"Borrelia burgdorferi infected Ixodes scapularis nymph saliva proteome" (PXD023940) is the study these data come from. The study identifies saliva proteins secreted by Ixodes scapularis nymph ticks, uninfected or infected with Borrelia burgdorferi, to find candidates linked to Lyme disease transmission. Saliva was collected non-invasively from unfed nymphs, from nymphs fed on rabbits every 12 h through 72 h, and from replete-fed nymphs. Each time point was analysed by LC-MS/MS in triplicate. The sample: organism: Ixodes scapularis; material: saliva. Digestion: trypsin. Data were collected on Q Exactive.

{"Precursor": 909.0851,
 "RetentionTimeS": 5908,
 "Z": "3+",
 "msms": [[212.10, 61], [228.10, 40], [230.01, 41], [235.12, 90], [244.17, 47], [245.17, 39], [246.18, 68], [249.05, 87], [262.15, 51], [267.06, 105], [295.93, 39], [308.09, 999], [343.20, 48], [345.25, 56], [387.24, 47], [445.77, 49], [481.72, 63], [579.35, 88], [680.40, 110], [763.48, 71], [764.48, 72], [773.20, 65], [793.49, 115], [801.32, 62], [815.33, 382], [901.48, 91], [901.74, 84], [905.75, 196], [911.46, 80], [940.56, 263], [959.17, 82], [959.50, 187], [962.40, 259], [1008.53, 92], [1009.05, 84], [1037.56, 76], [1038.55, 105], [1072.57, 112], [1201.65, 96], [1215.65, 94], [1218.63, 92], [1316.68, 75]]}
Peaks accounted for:
y2 246.18
y3 345.25
y5 579.35
y6 680.40
y7 793.49
y8 940.56
y11 1215.65
y12 1316.68
b2 235.12
b8 815.33
b9 962.40
Proposed peptide: HPDGSYSAFGTSDSTGSMFLTSFVVK (probable, 90%)
Mods: none; Chemical formula: C121H177N29O41S; Explained intensity: 32%; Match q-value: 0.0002; Precursor neutral mass: 2724.233 Da; Residues whose order the peaks leave open: H1-P2, D3-A8, G10-S14, G16-M18, S22-F23, V25-K26